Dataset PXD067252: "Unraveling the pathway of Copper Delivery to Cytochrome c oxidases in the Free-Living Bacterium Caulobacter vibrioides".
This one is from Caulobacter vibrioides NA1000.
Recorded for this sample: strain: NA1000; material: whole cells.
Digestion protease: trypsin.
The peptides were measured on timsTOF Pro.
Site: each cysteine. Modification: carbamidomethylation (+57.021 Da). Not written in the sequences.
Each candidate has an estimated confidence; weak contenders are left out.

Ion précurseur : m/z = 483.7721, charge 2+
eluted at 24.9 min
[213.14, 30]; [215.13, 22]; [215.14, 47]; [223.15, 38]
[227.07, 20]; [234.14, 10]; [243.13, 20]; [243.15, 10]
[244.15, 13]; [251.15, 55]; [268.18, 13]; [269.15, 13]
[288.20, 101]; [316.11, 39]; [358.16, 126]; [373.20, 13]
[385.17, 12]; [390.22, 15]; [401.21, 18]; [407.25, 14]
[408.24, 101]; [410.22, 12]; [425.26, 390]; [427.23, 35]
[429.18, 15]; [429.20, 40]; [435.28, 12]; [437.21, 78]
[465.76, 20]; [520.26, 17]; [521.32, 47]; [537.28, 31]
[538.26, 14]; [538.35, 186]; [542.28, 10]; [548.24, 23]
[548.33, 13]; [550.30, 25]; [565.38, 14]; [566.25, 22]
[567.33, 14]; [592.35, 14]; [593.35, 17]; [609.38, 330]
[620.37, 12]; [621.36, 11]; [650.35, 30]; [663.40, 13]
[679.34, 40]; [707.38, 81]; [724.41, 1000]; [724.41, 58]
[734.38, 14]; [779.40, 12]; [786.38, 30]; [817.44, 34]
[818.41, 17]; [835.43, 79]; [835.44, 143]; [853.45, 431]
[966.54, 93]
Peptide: LEDAIHIR, probability 0.99
PTMs: none
Formula: C42H71N13O13
Share of listed intensity explained: 83%
From protein: HD family metal-dependent phosphohydrolase (CCNA_03892, A0A0H3ICY6)
Residues: 118-125
Species: Caulobacter vibrioides
Interpreted peaks:
288.20	y2 +IR
425.26	y3 +H
538.35	y4 +I
609.38	y5 +A
724.41	y6 +D
853.45	y7 +E
427.23	y7++
243.13	b2 +LE
358.16	b3 +D
429.20	b4 +A
542.28	b5 +I
679.34	b6 +H
407.25	y3-H2O
408.24	y3-NH3
521.32	y4-NH3
592.35	y5-NH3
707.38	y6-NH3
835.44	y7-H2O
215.14	a2
401.21	a4
966.54	precursor
223.15	int(IH-CO)
251.15	int(IH)
316.11	int(EDA)
437.21	int(DAIH)